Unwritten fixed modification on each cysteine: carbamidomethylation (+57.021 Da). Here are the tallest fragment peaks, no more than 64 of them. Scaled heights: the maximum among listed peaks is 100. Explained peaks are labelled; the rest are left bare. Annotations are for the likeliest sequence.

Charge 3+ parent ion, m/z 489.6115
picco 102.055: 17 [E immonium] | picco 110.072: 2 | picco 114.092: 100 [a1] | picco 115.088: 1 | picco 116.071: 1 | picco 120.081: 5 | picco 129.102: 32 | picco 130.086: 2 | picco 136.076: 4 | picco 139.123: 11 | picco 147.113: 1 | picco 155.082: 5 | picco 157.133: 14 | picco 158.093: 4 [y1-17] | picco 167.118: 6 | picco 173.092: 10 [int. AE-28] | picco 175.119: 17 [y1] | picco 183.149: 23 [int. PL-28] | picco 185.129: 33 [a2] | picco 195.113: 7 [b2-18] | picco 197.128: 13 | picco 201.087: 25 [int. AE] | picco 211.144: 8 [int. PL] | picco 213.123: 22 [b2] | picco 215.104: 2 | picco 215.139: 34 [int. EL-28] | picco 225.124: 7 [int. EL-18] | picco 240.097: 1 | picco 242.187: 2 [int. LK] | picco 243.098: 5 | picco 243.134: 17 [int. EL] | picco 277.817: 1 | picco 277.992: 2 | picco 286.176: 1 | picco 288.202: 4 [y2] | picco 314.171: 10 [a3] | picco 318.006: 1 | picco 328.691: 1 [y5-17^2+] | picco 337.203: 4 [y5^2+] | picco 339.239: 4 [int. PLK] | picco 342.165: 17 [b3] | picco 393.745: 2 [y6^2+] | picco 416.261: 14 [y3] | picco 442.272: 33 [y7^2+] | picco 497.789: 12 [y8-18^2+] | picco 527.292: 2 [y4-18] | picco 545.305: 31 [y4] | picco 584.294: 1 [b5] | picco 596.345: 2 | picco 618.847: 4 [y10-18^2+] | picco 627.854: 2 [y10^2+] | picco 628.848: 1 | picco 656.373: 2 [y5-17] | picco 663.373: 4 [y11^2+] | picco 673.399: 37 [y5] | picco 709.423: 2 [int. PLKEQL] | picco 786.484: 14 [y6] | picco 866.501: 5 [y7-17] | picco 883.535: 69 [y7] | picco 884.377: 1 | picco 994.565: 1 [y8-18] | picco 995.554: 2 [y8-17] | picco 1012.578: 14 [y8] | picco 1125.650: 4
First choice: [Acetyl]-VAELEPLKEQLR
Est. probability: 90%
Intensity explained: 84%; Bond coverage: 11 of 11; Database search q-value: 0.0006; Neutral mass: 1465.813 Da; Residues the ladder does not order: none

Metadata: The sample derives from Homo sapiens. The study asks which proteins interact with the autophagy receptor CALCOCO1 and how it mediates ER-phagy. EGFP-CALCOCO1 was immunoprecipitated from stably expressing HEK293 cells and bound proteins were identified by mass spectrometry, filtered against a GFP control pull-down. The sample: strain: Flp-In T-REx HEK293; material: cell lysate; genotype: stable expression of EGFP-CALCOCO1; treatment: bait: EGFP-CALCOCO1; extract: GFP immunoprecipitate. The proteins had been digested by trypsin. Tandem mass spectra were obtained on Q Exactive by means of HCD fragmentation.